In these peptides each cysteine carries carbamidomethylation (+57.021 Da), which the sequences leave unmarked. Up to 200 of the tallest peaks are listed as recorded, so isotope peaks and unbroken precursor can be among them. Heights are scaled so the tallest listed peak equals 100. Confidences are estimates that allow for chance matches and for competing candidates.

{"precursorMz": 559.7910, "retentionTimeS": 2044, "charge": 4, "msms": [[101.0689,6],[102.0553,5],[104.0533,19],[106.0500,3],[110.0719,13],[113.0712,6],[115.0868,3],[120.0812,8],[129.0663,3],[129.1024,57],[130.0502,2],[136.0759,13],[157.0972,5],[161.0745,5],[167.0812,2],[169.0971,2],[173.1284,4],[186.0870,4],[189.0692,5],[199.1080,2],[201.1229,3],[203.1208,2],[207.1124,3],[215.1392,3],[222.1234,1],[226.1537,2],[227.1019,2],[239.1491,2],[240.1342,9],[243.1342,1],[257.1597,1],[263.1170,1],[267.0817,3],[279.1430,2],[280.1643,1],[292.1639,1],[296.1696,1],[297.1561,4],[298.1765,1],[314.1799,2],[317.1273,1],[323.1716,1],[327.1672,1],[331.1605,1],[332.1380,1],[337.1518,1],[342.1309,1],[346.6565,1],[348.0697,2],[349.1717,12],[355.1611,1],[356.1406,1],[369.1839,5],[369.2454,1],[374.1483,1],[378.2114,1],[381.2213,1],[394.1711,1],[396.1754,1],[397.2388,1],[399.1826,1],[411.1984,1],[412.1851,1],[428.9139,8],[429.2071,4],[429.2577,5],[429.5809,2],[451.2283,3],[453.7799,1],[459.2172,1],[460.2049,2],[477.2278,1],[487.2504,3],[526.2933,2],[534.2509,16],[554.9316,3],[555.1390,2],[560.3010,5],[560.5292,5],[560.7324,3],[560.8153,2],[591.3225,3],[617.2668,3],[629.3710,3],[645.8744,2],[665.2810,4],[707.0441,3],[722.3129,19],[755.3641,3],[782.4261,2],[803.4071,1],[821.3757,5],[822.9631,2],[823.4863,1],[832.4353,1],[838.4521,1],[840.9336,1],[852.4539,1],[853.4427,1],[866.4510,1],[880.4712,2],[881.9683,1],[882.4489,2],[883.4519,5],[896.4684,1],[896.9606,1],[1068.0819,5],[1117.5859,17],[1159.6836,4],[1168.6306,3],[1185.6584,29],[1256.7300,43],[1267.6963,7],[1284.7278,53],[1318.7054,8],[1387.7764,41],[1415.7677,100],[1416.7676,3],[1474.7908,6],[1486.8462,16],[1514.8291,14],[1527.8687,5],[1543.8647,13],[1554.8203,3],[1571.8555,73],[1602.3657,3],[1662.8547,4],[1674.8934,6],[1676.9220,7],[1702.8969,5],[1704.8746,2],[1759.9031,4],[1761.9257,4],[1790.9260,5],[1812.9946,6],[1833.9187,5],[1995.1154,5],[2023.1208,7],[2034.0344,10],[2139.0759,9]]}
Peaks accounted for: 106.0500 is y1 | 349.1717 is y3 | 477.2278 is y4 | 534.2509 is y5 | 722.3129 is y7 | 821.3757 is y8 | 411.1984 is y8^2+ | 2139.0759 is y20 | 298.1765 is b3 | 1185.6584 is b11 | 1284.7278 is b12 | 428.9139 is b12^3+ | 1415.7677 is b13 | 1514.8291 is b14 | 1571.8555 is b15 | 1702.8969 is b16 | 1759.9031 is b17 | 880.4712 is b17^2+ | 331.1605 is y3-H2O | 459.2172 is y4-H2O | 460.2049 is y4-NH3 | 2034.0344 is y19-H2O | 167.0812 is b2-H2O | 280.1643 is b3-H2O | 1168.6306 is b11-NH3 | 1267.6963 is b12-NH3 | 1554.8203 is b15-NH3 | 157.0972 is a2 | 1256.7300 is a12 | 1387.7764 is a13 | 1486.8462 is a14 | 1543.8647 is a15 | 1674.8934 is a16 | 161.0745 is internal GM-CO | 173.1284 is internal SI-CO | 186.0870 is internal QG | 189.0692 is internal GM | 201.1229 is internal SI | 257.1597 is internal QK | 314.1799 is internal GQK | 317.1273 is internal MGQ | 374.1483 is internal GMGQ | 429.2071 is internal GQKD | 104.0533 is imm M | 110.0719 is imm H | 1416.7676 is b13 iso1
Putative peptide: PSIVGRPRHQGVMVGMGQKDS
Conf.: 99%
Also possible: none
Chemical formula: C93H158N32O28S2 | Calculated mass: 2235.1365 Da | Bond coverage: 11 of 20 | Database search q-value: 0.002 | Observed mass: 2235.135 Da | Order not shown by the fragments: S2-I3, V4-G11, K19-D20

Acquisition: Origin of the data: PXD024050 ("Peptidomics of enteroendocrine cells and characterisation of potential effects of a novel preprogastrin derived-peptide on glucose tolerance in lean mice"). Taxon: Mus musculus. Protease treatment was omitted before the peptides were measured. Source instrument: Q Exactive.